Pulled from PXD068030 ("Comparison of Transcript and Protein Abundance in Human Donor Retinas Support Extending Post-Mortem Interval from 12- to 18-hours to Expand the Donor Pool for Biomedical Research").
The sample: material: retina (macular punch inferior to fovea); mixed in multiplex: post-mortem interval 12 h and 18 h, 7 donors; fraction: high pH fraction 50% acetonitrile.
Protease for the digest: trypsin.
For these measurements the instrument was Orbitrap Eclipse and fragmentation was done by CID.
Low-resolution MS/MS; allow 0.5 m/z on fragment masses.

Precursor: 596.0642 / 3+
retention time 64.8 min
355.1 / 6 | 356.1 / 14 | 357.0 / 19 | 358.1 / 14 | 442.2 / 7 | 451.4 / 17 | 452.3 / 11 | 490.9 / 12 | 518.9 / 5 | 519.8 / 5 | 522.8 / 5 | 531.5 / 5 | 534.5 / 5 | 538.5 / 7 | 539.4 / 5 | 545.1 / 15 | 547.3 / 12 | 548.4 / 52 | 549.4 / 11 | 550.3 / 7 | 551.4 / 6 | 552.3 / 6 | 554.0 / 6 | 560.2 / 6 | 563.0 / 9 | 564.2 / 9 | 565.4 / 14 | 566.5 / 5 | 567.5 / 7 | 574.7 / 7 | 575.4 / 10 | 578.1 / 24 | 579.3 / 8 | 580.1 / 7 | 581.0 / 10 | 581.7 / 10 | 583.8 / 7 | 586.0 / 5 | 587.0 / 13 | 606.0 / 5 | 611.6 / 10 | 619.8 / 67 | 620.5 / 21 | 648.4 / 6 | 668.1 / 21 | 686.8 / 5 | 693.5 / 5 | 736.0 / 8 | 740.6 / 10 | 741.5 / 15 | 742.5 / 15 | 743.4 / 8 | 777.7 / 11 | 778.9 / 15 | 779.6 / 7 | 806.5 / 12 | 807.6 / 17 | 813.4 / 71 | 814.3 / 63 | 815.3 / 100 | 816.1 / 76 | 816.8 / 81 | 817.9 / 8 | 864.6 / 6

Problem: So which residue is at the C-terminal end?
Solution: Lysine, written K.

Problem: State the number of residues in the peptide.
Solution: The peptide is 7 residues long.

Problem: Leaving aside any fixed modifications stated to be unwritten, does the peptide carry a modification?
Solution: Affirmative: a TMTpro tag on the N-terminus, a TMTpro tag on K5 and a TMTpro tag on K7.

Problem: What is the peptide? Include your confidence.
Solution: [TMTpro]-FIQLK[TMTpro]PK[TMTpro]
Conf.: almost certain
Close rivals: none in contention

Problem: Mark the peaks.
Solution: 451.4 = y1+, 490.9 = y3++, 547.3 = y4++ or b2-H2O+, 548.4 = y2+, 549.4 = y2+ isotope, 565.4 = b2+, 566.5 = b2+ isotope, 619.8 = b5++, 668.1 = y6++, 693.5 = b3+, 806.5 = b4+

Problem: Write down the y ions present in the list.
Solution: y1, y2, y3 and y6.

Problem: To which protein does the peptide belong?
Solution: Transmembrane protein 150C (TMEM150C, B9EJG8), residues 87 to 93.